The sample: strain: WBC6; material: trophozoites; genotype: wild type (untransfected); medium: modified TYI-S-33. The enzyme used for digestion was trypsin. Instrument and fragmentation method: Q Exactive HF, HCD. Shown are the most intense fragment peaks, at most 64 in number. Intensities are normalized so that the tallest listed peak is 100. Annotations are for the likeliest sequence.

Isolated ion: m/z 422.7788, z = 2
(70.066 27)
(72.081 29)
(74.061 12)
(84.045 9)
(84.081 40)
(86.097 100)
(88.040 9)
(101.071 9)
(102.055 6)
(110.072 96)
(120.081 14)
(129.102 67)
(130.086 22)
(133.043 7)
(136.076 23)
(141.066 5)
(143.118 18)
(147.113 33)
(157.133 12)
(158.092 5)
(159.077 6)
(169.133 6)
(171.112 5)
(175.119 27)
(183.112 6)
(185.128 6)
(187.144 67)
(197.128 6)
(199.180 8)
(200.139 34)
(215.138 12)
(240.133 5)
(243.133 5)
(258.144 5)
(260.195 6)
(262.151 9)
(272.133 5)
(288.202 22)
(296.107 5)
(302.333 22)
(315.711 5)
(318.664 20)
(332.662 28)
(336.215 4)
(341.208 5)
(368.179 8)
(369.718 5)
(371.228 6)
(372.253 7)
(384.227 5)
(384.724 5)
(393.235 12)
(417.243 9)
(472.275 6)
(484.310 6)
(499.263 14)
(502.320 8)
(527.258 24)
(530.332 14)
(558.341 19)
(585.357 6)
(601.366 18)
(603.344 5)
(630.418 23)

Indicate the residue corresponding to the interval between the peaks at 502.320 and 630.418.
The peaks are 128.098 apart, matching lysine (K) with residue mass 128.095.

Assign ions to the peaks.
147.11 is y1+ +K; 260.20 is y2+ +I; 502.32 is y4+ +EI; 630.42 is y5+ +K; 315.71 is y5++; 372.25 is y6++ +L; 215.14 is b2+ +TL; 472.28 is b4+ +KE; 585.36 is b5+ +I; 129.10 is y1-H2O+; 130.09 is y1-NH3+; 484.31 is y4-H2O+; 197.13 is b2-H2O+; 341.21 is b6-NH3++; 74.06 is a1+; 187.14 is a2+; 371.23 is LKE internal; 84.05 is imm(E-H2O); 84.08 is imm(K-NH3); 86.10 is imm(L/I); 102.06 is imm(E)

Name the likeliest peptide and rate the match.
1. TLKEIIK: high, 98%